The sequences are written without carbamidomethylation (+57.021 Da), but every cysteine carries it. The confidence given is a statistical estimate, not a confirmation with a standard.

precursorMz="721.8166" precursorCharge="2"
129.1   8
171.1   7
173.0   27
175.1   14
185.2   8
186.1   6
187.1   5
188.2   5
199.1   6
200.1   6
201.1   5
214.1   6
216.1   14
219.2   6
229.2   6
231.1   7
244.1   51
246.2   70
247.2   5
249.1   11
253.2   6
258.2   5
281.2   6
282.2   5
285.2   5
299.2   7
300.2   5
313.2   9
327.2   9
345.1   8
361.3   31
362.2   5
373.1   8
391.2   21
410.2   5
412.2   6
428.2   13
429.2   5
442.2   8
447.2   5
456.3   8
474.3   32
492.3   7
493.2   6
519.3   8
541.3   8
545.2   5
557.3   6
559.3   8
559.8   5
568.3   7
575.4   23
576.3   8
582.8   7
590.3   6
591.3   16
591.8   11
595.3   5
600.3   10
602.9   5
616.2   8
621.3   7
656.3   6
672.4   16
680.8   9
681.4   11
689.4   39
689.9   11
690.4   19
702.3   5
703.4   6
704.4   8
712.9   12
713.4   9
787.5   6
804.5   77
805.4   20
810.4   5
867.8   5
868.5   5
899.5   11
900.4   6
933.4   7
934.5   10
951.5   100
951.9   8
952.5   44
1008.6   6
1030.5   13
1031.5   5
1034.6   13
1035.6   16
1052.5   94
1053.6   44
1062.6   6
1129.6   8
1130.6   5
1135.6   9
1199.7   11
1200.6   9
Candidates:
* DGAM[Oxidation]TFDNTIDAR | 99%
Bond coverage: 11 of 12; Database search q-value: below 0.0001; Precursor neutral mass: 1441.619 Da; Order taken from the database: D1-G2
Assigned peaks: 173.0 [b2], 175.1 [y1], 216.1 [a3], 229.2 [y2-NH3], 244.1 [b3], 246.2 [y2], 345.1 [y6 2+], 361.3 [y3], 362.2 [y3 M+1], 373.1 [b4-H2O], 391.2 [b4], 456.3 [y4-H2O], 474.3 [y4], 492.3 [b5], 557.3 [y5-H2O], 575.4 [y5], 576.3 [y5 M+1], 600.3 [y10 2+], 621.3 [b6-H2O], 672.4 [y6-NH3], 689.4 [y6], 712.9 [prec-H2O 2+], 787.5 [y7-NH3], 804.5 [y7], 805.4 [y7 M+1], 868.5 [b8], 933.4 [y8-H2O], 934.5 [y8-NH3], 951.5 [y8], 1034.6 [y9-H2O], 1035.6 [y9-NH3], 1052.5 [y9], 1053.6 [y9 M+1], 1199.7 [y10], 1200.6 [y10 M+1]

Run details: Organism(s): Nitrosopumilus maritimus SCM1. Sample conditions: strain: SCM1; material: whole cells; medium: trace metal clean medium with 1 mM ammonia. Proteolytic enzyme: trypsin. Acquisition instrument: Orbitrap Fusion. Low-resolution MS/MS; allow 0.5 m/z on fragment masses.